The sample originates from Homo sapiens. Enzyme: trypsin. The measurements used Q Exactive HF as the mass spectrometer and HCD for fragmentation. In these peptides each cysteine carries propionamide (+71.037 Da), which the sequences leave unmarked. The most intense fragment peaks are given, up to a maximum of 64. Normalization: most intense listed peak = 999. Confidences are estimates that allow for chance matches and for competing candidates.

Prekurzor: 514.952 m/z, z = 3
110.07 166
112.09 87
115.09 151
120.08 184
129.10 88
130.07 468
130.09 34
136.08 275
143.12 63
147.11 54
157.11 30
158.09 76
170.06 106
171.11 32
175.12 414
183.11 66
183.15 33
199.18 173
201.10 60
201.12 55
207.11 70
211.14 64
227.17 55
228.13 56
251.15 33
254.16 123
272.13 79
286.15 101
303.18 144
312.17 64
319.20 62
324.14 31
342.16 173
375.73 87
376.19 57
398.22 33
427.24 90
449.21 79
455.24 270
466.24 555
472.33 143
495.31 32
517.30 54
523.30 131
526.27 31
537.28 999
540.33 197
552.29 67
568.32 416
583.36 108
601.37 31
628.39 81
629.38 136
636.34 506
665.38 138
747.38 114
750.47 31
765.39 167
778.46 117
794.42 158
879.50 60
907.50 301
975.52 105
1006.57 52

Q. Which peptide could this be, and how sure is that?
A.
#1 LGFHLPLEVAYQR, confident

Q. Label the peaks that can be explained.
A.
110.07  Imm-H
112.09  Imm-R-NH3
120.08  Imm-F
136.08  Imm-Y
143.12  a2
157.11  y1-H2O
158.09  y1-NH3
171.11  b2
175.12  y1
183.15  LP-CO internal
211.14  LP internal
251.15  HL internal
286.15  y2-NH3
303.18  y2
342.16  GFH internal
398.22  FHL internal
427.24  a4
449.21  y3-NH3
455.24  b4
466.24  y3
537.28  y4
540.33  a5
568.32  b5
636.34  y5
665.38  b6
747.38  y6-H2O
750.47  a7
765.39  y6
778.46  b7
907.50  b8
975.52  y8
1006.57  b9